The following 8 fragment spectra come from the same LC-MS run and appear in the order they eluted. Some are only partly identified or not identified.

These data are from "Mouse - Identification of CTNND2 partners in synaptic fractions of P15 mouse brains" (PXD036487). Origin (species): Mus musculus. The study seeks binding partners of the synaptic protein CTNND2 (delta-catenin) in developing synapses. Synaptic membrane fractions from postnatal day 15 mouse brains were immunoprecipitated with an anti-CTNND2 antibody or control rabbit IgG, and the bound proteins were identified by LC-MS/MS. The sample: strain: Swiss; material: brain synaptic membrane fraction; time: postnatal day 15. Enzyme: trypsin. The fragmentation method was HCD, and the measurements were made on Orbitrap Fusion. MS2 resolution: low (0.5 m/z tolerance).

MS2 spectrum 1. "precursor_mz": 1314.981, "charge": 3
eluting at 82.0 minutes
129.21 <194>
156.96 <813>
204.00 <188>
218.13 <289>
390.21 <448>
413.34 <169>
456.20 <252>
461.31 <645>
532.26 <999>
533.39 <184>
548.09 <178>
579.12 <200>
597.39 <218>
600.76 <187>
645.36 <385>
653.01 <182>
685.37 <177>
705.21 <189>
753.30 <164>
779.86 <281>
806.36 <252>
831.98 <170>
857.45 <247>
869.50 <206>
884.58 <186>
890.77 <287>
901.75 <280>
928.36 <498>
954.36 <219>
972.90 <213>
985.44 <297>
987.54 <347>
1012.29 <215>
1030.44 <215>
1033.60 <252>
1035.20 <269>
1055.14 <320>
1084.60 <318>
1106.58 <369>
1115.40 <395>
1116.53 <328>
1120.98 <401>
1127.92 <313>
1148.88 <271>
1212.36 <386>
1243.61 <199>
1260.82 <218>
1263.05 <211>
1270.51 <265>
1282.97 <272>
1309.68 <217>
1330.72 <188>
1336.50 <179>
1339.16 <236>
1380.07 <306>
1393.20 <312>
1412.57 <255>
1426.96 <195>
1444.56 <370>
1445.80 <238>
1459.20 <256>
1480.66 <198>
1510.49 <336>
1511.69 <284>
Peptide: SSQKPTVSITQTQDGSPVYCLEFNSQQTQLLAAGDAK selected as M+2
Match confidence: 0.85
Annotated peaks: 218.13 (y2), 390.21 (y4), 461.31 (y5), 532.26 (y6), 645.36 (y7), 987.54 (y10), 1115.40 (y11), 1243.61 (y12), 1330.72 (y13), 1444.56 (y14), 1148.88 (y21²⁺), 928.36 (b9), 779.86 (b15²⁺), 869.50 (y9-NH3), 156.96 (b2-H2O), 533.39 (y6 isotope), 1116.53 (y11 isotope)

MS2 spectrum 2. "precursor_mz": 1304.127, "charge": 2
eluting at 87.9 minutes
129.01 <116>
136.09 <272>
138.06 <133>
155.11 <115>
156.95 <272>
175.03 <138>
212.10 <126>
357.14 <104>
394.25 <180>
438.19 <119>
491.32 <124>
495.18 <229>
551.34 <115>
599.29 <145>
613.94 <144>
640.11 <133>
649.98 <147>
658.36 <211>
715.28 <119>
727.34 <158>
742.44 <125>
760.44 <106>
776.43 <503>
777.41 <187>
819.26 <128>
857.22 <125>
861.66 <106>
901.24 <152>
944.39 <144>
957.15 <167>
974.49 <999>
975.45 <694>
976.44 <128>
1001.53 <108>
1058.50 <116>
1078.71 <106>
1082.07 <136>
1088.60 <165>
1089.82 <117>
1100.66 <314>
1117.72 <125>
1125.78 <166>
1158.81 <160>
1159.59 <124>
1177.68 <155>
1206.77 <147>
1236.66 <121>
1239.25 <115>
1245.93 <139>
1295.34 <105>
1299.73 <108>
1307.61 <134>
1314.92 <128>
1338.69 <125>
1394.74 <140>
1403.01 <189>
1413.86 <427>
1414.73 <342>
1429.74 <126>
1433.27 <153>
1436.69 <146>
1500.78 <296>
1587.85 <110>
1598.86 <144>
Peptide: FTYYTDDLSSPASALPTPQFTQR selected as M+1
Match confidence: 0.90
Annotated peaks: 175.03 (y1), 551.34 (y4), 776.43 (y6), 974.49 (y8), 1413.86 (y13), 1500.78 (y14), 1587.85 (y15), 1299.73 (y12-NH3), 957.15 (y18-H2O²⁺), 394.25 (b3-H2O), 658.36 (b5-H2O), 1001.53 (b8-H2O), 136.09 (imm. Y), 777.41 (y6 isotope), 975.45 (y8 isotope), 1414.73 (y13 isotope)

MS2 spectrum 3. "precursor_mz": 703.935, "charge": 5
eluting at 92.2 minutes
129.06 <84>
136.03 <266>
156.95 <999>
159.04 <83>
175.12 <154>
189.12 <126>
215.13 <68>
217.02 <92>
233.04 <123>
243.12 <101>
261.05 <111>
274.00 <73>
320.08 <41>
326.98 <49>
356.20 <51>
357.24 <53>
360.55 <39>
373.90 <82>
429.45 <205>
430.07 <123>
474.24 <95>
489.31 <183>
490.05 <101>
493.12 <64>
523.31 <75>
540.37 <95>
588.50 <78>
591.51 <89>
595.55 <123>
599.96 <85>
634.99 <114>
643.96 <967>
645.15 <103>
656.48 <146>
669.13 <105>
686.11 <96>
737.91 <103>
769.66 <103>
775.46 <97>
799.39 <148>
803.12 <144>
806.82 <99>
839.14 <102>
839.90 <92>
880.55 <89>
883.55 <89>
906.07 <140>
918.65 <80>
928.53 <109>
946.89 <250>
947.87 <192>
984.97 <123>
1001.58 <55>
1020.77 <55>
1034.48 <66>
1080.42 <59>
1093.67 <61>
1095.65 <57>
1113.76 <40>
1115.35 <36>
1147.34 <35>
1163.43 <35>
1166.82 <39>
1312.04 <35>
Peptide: LEYSFKDNSNLYMVMEYVPGGEMFSHLRR selected as M+3
Match confidence: 0.90
Annotated peaks: 175.12 (y1), 595.55 (y10²⁺), 643.96 (y11²⁺), 243.12 (b2), 493.12 (b4), 883.55 (b7), 599.96 (b10²⁺), 656.48 (b11²⁺), 737.91 (b12²⁺), 918.65 (b15²⁺), 156.95 (y1-H2O), 928.53 (y7-H2O), 215.13 (a2), 136.03 (imm. Y)

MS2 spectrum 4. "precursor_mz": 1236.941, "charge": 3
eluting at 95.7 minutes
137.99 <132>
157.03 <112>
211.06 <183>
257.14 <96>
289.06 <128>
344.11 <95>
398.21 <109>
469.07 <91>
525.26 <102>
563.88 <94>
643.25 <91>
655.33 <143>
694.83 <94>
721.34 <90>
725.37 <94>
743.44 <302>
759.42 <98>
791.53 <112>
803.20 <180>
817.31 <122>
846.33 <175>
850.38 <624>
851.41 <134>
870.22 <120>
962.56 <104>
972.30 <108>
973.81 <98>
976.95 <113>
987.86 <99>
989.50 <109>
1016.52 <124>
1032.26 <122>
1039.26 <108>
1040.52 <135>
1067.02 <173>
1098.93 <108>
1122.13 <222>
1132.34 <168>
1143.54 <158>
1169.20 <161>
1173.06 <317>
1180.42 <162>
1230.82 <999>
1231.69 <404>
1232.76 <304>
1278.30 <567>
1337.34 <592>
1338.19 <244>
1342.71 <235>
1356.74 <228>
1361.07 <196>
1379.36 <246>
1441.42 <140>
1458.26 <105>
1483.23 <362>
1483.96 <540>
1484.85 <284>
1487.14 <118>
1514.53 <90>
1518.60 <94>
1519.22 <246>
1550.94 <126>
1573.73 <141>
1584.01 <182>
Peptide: QQSAQEAPLAEPLPGPVMEETYNGNPLSLWERR selected as M+1
Match confidence: 0.90
Annotated peaks: 759.42 (y5), 846.33 (y6), 1173.06 (y20²⁺), 1278.30 (y22²⁺), 1342.71 (y23²⁺), 1483.23 (y26²⁺), 1519.22 (y27²⁺), 1098.93 (y29³⁺), 257.14 (b2), 344.11 (b3), 743.44 (b7), 987.86 (b19²⁺), 157.03 (y1-H2O), 398.21 (b4-NH3), 525.26 (b5-H2O), 655.33 (b6-NH3), 725.37 (b7-H2O or y18-H2O³⁺), 1230.82 (precursor-H2O³⁺)

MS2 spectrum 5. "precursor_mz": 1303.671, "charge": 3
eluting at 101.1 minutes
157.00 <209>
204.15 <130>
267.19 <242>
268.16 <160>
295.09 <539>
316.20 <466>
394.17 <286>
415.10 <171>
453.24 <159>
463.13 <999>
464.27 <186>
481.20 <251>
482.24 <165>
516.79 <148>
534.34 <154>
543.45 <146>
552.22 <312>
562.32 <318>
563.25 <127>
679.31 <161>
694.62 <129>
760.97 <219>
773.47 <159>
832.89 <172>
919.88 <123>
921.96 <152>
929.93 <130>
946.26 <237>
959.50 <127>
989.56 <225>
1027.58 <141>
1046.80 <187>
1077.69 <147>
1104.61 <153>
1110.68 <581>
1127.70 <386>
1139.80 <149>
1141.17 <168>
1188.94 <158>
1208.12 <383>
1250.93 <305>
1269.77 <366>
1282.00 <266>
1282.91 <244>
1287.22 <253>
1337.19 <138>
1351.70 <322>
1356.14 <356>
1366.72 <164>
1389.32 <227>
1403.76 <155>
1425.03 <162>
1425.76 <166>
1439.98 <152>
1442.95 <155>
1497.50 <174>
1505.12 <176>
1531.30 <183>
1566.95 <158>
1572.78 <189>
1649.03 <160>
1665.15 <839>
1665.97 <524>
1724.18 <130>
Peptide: FFVSVPGNVLATLN[Deamidated]GSVLDSPSEGPGPAAPAADAEGQKLK
Match confidence: 0.65
Close rivals: FFVSVPGNVLATLNGSVLDSPSEGPGPAAPAADAEGQKLK selected as M+1, 0.15; FFVSVPGN[Deamidated]VLATLNGSVLDSPSEGPGPAAPAADAEGQKLK, 0.10
Deamidation and a 13C precursor both add about 1 Da.
Annotated peaks, taking the likeliest candidate: 773.47 (y7), 959.50 (y9), 1127.70 (y11), 1269.77 (y13), 1366.72 (y14), 760.97 (y16²⁺), 946.26 (y20²⁺), 989.56 (y21²⁺), 1046.80 (y22²⁺), 1425.03 (y30²⁺), 1531.30 (y32²⁺), 1665.15 (y35²⁺), 1110.68 (y35³⁺), 295.09 (b2), 394.17 (b3), 481.20 (b4), 1356.14 (b28²⁺), 463.13 (b4-H2O), 562.32 (b5-H2O), 267.19 (a2), 453.24 (a4), 464.27 (b4-H2O isotope), 563.25 (b5-H2O isotope)

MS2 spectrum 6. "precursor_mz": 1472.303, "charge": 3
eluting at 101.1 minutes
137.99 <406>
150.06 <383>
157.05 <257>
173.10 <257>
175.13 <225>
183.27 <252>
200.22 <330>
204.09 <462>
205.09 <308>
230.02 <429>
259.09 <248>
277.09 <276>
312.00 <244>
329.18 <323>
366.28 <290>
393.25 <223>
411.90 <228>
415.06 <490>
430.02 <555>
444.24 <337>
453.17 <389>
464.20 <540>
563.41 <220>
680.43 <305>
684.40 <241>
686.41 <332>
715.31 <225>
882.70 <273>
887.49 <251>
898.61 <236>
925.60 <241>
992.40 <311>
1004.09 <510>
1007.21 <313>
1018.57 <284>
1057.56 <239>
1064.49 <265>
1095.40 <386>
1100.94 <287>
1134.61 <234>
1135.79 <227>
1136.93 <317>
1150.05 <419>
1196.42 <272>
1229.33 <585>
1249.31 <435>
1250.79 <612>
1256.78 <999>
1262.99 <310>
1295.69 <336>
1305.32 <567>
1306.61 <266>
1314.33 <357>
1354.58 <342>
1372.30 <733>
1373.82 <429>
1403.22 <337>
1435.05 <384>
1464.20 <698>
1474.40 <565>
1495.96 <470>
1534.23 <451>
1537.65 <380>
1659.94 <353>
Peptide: EERPAQSDSFSGFSSSDSVLRELDDGQFDQ[Deamidated]EEGVTQVTCM selected as M+1
Match confidence: 0.25
Close rivals: EERPAQSDSFSGFSSSDSVLRELDDGQFDQEEGVTQVTCM selected as M+2, 0.20; EERPAQSDSFSGFSSSDSVLRELDDGQFDQEEGVTQ[Deamidated]VTCM selected as M+1, 0.05
Deamidation and a 13C precursor both add about 1 Da.
Annotated peaks, taking the likeliest candidate: 150.06 (y1), 453.17 (y4), 259.09 (b2), 415.06 (b3), 1057.56 (b20²⁺), 1256.78 (b23²⁺), 1314.33 (b24²⁺), 1464.20 (b27²⁺), 1537.65 (b28²⁺), 1659.94 (b30²⁺), 1150.05 (b31³⁺), 1354.58 (b37³⁺)

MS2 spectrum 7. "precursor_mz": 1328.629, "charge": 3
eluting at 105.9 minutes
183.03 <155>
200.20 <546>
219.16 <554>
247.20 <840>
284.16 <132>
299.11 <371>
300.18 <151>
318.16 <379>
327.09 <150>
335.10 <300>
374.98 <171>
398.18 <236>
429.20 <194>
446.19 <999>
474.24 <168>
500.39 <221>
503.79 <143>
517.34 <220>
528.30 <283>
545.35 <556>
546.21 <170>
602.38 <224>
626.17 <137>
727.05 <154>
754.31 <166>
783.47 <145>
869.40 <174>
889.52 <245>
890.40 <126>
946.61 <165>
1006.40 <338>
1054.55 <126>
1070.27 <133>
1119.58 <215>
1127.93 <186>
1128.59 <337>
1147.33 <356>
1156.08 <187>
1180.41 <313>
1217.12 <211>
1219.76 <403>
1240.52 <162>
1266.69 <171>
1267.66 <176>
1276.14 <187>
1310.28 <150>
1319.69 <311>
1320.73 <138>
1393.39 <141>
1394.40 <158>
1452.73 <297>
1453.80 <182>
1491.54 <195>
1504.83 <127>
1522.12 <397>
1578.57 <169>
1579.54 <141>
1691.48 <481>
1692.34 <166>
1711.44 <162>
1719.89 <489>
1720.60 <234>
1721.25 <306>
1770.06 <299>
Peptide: FVAQVGPEIEQFSIENSTDNPDLWFLHDQSSSAFK selected as M+1
Match confidence: 0.85
Annotated peaks: 754.31 (y7), 869.40 (y8), 1006.40 (y9), 503.79 (y9²⁺), 1119.58 (y10), 1266.69 (y11), 1452.73 (y12), 727.05 (y12²⁺), 783.47 (y13²⁺), 889.52 (y15²⁺), 946.61 (y16²⁺), 1054.55 (y18²⁺), 1219.76 (y21²⁺), 1276.14 (y22²⁺), 1319.69 (y23²⁺), 1393.39 (y24²⁺), 1522.12 (y26²⁺), 1578.57 (y27²⁺), 1691.48 (y29²⁺), 1127.93 (y29³⁺), 1719.89 (y30²⁺), 1147.33 (y30³⁺), 247.20 (b2), 318.16 (b3), 446.19 (b4), 545.35 (b5), 602.38 (b6), 429.20 (b4-NH3), 528.30 (b5-NH3), 219.16 (a2), 517.34 (a5), 546.21 (b5 isotope), 1453.80 (y12 isotope)

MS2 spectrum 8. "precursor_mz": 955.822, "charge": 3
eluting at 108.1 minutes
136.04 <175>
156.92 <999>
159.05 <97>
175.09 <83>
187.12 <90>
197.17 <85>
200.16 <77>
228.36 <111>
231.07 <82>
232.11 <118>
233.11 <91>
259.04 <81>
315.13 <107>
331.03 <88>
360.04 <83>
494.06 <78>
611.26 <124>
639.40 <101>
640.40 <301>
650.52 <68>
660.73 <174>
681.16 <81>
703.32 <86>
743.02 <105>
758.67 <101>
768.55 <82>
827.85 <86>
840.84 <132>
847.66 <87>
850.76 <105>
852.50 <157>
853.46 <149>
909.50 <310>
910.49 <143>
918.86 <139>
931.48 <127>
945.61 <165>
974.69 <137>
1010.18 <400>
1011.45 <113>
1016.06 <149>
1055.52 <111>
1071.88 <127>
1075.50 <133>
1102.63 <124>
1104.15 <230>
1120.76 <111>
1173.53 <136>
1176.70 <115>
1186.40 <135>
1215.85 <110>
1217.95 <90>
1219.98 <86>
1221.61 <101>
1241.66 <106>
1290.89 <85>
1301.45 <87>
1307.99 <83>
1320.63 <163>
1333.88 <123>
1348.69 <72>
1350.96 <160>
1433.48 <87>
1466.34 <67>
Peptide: RGWVWNQFFVIEEYTGPDPVLVGR selected as M+1
Match confidence: 0.99
Annotated peaks: 175.09 (y1), 232.11 (y2), 640.40 (y6), 852.50 (y8), 909.50 (y9), 1173.53 (y11), 1221.61 (b9), 611.26 (b9²⁺), 1320.63 (b10), 660.73 (b10²⁺), 1055.52 (b17²⁺), 197.17 (b2-NH3), 1104.15 (b18-H2O²⁺), 136.04 (imm. Y), 159.05 (imm. W), 910.49 (y9 isotope)